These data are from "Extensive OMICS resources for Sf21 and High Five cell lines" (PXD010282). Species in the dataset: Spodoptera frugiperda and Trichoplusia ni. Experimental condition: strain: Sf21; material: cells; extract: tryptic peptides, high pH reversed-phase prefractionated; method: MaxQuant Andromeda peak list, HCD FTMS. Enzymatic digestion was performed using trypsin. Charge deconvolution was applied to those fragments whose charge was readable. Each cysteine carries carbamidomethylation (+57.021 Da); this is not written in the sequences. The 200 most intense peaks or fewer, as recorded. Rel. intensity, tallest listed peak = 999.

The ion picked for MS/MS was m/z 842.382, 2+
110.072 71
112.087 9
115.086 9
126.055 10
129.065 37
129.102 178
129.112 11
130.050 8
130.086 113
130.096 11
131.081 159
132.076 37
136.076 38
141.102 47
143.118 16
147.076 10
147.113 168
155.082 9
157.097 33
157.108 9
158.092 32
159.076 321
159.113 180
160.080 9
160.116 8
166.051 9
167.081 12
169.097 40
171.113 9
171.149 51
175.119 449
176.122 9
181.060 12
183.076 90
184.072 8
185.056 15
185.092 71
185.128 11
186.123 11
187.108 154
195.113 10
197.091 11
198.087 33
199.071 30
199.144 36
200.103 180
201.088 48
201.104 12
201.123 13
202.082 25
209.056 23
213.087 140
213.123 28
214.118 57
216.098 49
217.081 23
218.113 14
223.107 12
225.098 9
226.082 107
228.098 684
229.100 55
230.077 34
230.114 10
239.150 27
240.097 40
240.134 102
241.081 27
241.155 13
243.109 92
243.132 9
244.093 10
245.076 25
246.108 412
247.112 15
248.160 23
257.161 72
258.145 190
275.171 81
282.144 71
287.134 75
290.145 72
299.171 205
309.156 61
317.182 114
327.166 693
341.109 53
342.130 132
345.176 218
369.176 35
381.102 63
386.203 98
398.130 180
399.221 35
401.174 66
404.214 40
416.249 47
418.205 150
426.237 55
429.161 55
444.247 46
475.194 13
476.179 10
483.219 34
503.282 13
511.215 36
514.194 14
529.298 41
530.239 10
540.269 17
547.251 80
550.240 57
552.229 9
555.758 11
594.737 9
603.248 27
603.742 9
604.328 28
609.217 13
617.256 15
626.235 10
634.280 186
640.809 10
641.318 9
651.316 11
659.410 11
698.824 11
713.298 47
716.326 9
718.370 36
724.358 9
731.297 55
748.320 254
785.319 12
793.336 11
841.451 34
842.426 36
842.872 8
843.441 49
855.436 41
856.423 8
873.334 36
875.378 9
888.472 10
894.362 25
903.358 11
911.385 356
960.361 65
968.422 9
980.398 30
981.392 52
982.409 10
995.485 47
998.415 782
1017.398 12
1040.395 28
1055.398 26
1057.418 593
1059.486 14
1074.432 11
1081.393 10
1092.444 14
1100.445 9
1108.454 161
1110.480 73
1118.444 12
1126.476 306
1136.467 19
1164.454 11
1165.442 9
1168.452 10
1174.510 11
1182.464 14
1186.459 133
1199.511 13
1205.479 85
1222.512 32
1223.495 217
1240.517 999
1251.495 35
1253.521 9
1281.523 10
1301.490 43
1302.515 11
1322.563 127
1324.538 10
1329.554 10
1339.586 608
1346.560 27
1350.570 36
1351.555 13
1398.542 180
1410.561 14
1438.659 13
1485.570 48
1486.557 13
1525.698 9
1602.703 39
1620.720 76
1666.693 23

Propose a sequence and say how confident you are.
#1 SASVVNQSYNSEQDR 99%

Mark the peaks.
175.119 -> y1; 290.145 -> y2; 418.205 -> y3; 547.251 -> y4; 634.280 -> y5; 748.320 -> y6; 911.385 -> y7; 998.415 -> y8; 1126.476 -> y9; 1240.517 -> y10; 1339.586 -> y11; 1438.659 -> y12; 1525.698 -> y13; 159.076 -> b2; 246.108 -> b3; 345.176 -> b4; 444.247 -> b5; 157.108 -> y1-H2O; 158.092 -> y1-NH3; 401.174 -> y3-NH3; 617.256 -> y5-NH3; 731.297 -> y6-NH3; 894.362 -> y7-NH3; 980.398 -> y8-H2O; 981.392 -> y8-NH3; 1222.512 -> y10-H2O; 1223.495 -> y10-NH3; 1322.563 -> y11-NH3; 228.098 -> b3-H2O; 327.166 -> b4-H2O; 426.237 -> b5-H2O; 131.081 -> a2; 218.113 -> a3; 317.182 -> a4; 416.249 -> a5; 159.113 -> internal SV-CO; 169.097 -> internal SV-H2O; 171.149 -> internal VV-CO; 184.072 -> internal NS-H2O; 186.123 -> internal VN-CO; 187.108 -> internal SV; 198.087 -> internal QS-H2O; 199.071 -> internal SE-H2O; 199.144 -> internal VV; 202.082 -> internal NS; 214.118 -> internal VN; 216.098 -> internal QS; 217.081 -> internal SE; 240.134 -> internal ASV-H2O; 243.109 -> internal NQ; 244.093 -> internal QD; 258.145 -> internal ASV; 112.087 -> Imm-R-NH3; 129.112 -> Imm-R; 136.076 -> Imm-Y; 160.080 -> b2 iso1; 160.116 -> internal SV-CO iso1; 176.122 -> y1 iso1; 229.100 -> b3-H2O iso1; 247.112 -> b3 iso1

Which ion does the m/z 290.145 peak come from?
The ion observed at m/z 290.145 is y2. It represents the last 2 residues (DR), charge 1+.

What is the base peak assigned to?
m/z 1240.517 is assigned as y10, that is, the last 10 residues (NQSYNSEQDR), charge 1+.

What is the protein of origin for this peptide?
Pericentriolar material 1 protein isoform X1 (LOC118263569, A0A9R0EFY6, Spodoptera frugiperda), residues 974 to 988; the same sequence is also encoded elsewhere (other genes: 1).